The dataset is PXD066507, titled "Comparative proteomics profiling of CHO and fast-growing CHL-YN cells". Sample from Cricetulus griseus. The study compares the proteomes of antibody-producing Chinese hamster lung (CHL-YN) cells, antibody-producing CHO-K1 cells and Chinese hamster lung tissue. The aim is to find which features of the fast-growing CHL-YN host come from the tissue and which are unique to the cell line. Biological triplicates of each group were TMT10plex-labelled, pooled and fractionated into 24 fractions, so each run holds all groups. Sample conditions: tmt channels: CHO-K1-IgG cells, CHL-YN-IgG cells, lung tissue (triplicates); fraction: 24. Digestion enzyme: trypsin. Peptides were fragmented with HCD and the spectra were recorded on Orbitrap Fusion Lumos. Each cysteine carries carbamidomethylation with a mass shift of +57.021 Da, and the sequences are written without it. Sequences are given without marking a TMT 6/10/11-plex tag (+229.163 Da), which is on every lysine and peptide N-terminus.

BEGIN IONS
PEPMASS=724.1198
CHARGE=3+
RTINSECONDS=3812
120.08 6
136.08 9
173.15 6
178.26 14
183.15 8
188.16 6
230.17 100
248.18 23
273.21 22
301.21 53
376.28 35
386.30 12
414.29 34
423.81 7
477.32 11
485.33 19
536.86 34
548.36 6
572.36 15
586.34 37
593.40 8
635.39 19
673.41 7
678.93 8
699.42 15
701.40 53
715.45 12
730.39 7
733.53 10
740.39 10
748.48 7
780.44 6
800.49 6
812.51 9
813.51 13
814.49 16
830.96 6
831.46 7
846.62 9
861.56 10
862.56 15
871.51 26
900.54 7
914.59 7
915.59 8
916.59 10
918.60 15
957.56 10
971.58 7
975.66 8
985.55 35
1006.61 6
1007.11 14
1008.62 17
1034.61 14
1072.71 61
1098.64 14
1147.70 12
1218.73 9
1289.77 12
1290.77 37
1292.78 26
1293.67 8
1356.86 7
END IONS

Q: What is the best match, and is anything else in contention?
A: AIASELGNLPELKK
How sure: 99%

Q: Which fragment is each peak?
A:
ion	m/z
intact tag	230.17
a1	273.21
b1	301.21
y1	376.28
a2	386.30
b2	414.29
y3²⁺	423.81
b3	485.33
y5²⁺	536.86
b4	572.36
y6²⁺	593.40
a5	673.41
y8²⁺	678.93
b5	701.40
y2	733.53
b6	814.49
y3	846.62
b7	871.51
a8	957.56
y4	975.66
b8	985.55
y5	1072.71
b9	1098.64
y8	1356.86
Further peaks fit a co-eluting peptide: ALGDLISATK/2 at m/z 723.95, with y2 477.32, y3 548.36, b4 586.34, y4 635.39, b5 699.42, y5 748.48, b6 812.51, y6 861.56